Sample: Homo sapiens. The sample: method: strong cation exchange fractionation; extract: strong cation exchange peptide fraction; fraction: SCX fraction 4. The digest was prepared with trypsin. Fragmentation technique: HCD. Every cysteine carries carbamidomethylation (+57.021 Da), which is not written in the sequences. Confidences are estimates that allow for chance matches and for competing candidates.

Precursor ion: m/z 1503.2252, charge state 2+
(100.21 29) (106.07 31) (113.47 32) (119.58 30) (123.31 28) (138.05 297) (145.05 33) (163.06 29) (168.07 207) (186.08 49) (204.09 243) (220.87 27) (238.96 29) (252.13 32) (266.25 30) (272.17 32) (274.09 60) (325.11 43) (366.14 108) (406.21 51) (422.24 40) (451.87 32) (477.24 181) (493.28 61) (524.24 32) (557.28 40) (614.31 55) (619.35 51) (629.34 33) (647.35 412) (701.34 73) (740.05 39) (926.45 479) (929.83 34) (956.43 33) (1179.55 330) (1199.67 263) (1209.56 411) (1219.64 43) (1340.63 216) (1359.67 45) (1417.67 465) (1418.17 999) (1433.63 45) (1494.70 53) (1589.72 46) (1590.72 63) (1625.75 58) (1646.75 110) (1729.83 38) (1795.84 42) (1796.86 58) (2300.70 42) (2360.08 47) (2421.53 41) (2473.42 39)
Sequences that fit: {"GLPGPPGAPGPQGFQGPPGEPGEPGASGPMGPR isolated at M+1": "90%"}
Modifications: none
Formula: C132H198N38O41S
Monoisotopic mass: 3003.4297 Da
Intensity explained: 64%
Protein: Collagen alpha-1(I) chain (COL1A1, P02452)
Organism: Homo sapiens
Observed mass: 3004.436 Da (M+1 peak)
Labelled peaks:
ion	m/z
y2	272.17
y5	557.28
y6	614.31
y7	701.34
y10	926.45
y13	1209.56
y17	1589.72
y18	1646.75
y25^2+	1179.55
y29^2+	1340.63
y31^2+	1417.67
b5	422.24
b8	647.35
b8-H2O	629.34
a8	619.35
int(PGP)	252.13
int(PGPPG)	406.21
int(PGPPGA)	477.24
y31^2+ isotope	1418.17
y17 isotope	1590.72